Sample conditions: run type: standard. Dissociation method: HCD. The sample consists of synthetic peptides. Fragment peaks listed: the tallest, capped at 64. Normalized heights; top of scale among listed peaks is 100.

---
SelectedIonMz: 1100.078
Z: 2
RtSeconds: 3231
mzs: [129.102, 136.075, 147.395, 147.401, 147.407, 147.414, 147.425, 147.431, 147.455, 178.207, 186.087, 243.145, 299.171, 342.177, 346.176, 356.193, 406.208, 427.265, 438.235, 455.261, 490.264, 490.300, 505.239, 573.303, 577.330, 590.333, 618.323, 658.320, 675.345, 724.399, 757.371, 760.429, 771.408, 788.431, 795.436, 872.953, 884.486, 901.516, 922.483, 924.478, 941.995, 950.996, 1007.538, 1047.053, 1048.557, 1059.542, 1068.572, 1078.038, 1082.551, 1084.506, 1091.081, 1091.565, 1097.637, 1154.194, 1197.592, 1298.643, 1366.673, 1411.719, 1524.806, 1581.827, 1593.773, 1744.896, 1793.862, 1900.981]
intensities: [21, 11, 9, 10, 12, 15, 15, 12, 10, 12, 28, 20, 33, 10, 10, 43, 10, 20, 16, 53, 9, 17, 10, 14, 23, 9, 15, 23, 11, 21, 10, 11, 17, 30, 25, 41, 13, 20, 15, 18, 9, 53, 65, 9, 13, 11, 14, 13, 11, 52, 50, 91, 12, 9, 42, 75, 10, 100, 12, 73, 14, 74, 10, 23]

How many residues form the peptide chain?
It contains 20 residues.

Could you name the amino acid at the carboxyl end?
It is lysine (K).

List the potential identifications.
1. NAIGVYGILTLC(+57.02)EAFSSQKK (99%)

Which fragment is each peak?
129.102,y1-18
136.075,immonium Y
186.087,b2
299.171,b3
356.193,b4
427.265,a5
438.235,b5-17
455.261,b5
490.300,y4
577.330,y5
590.333,a6
618.323,b6
658.320,b7-17
675.345,b7
724.399,y6
771.408,b8-17
788.431,b8
795.436,y7
872.953,y15^2
884.486,b9-17
901.516,b9
922.483,y16^2
924.478,y8
941.995,y17-18^2
950.996,y17^2
1007.538,y18^2
1084.506,y9
1091.081,precursor-18^2
1091.565,precursor-17^2
1097.637,b11-18
1197.592,y10
1298.643,y11
1411.719,y12
1524.806,y13
1581.827,y14
1744.896,y15
1900.981,y17